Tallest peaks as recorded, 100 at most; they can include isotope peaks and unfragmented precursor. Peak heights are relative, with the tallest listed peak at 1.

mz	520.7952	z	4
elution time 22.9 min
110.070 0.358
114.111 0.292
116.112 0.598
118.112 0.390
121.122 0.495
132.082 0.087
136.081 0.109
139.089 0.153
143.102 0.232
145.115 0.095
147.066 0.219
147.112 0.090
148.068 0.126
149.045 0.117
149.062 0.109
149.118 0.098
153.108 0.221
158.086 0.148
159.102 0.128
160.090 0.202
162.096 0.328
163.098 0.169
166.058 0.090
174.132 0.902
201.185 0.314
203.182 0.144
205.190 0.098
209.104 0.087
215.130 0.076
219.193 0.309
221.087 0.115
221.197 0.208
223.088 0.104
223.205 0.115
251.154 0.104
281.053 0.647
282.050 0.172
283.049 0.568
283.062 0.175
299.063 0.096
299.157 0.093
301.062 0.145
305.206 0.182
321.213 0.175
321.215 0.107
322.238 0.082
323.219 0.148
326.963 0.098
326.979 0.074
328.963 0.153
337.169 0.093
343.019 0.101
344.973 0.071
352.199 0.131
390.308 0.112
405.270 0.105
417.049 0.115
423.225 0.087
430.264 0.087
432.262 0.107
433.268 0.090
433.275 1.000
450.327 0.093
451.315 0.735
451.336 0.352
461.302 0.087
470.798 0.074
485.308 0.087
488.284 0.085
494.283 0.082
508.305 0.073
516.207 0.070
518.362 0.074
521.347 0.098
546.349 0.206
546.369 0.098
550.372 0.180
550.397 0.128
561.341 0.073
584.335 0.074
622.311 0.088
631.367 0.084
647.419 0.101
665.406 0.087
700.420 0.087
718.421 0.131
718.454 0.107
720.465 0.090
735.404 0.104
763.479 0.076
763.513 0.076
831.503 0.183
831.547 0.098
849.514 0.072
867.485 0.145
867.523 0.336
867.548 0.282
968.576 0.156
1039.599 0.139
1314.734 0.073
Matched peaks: y1 +K[iTRAQ8plex] = 451.315, y2 +V = 550.397, y3 +D = 665.406, b1 +[iTRAQ8plex]-Q = 433.275, b2 +I = 546.349, b4 +AT = 718.454, b5 +L = 831.503, b6 +H = 968.576, b7 +A = 1039.599, b8^2+ +Q = 584.335, b9 +M[Oxidation] = 1314.734, b4-H2O = 700.420, a1 = 405.270, a2 = 518.362, immonium H = 110.070, reporter ion = 114.111, reporter ion = 116.112, reporter ion = 118.112, reporter ion = 121.122
Peptide matches: {"[iTRAQ8plex]-QIATLHAQM[Oxidation]TDVK[iTRAQ8plex]": "confident, 99%"}
Mods: an iTRAQ 8-plex tag on the N-terminus, oxidation on M9 and an iTRAQ 8-plex tag on K13 | Mass error: -4.4 ppm | From protein: Myosin-9 (MYH9, A0ABI7YXZ1) | Residues: 1379-1391

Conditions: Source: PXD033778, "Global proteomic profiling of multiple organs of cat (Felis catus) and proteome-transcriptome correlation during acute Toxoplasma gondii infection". Source organism: Felis catus. Sample details: time: 7 days post-infection. Digestion of the proteins employed trypsin. Instrument: TripleTOF 5600.